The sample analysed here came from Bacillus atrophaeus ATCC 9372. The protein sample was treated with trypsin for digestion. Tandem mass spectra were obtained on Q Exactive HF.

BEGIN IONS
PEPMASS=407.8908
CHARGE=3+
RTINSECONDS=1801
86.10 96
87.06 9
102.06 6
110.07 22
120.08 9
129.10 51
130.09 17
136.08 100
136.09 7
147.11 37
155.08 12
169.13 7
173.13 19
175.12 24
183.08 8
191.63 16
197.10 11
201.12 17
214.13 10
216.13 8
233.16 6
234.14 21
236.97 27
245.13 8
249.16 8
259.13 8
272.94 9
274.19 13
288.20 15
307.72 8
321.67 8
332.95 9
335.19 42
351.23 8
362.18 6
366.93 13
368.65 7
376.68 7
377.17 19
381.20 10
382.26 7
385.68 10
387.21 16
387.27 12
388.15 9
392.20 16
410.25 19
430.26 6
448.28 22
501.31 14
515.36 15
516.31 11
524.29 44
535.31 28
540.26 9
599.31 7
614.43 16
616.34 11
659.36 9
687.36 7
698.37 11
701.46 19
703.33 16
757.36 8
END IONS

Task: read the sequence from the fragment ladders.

The precursor's neutral mass is 1220.651 Da, given m/z 407.8908 and charge 3+.

y-ion series, C-terminus onward, starting at 19.018 (water plus a proton):
y1 147.11: +128.09 = K
y2 234.14: +87.03 = S
y3 335.19: +101.05 = T
y4 448.28: +113.09 = L/I
y5 535.31: +87.03 = S
y6 698.37: +163.06 = Y
Delta mass, final y ion to intact peptide (MH+): 523.29 = an unassigned stretch

The b-ion series, read from the N-terminus, with a start of 1.007 (one proton):
b2 214.13: +213.12 = possibly G + R, or N + V
b4 410.25: +196.12 = possibly P + V
b5 524.29: +114.04 = N
b6 687.36: +163.07 = Y

Partial sequence: (213.12 Da)(196.12 Da)NYSLTSK. Leu and Ile weigh the same, so both are written L.

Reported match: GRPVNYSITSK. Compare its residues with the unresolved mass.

The gap of 213.12 is GR, calculated 213.123.
The gap of 196.12 is PV, calculated 196.121.
Whole peptide: calculated 1220.651 Da, measured 1220.651.

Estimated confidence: near certain, 99%
Peak labels: [(86.10, "L/I immonium"), (87.06, "N immonium"), (129.10, "y1-18"), (130.09, "y1-17"), (136.08, "Y immonium"), (147.11, "y1"), (173.13, "int SI-28"), (197.10, "b2-17"), (201.12, "int SI"), (214.13, "b2"), (216.13, "y2-18"), (234.14, "y2"), (335.19, "y3"), (382.26, "a4"), (410.25, "b4"), (430.26, "y4-18"), (448.28, "y4"), (524.29, "b5"), (535.31, "y5"), (659.36, "a6"), (687.36, "b6"), (698.37, "y6"), (757.36, "b7-17")]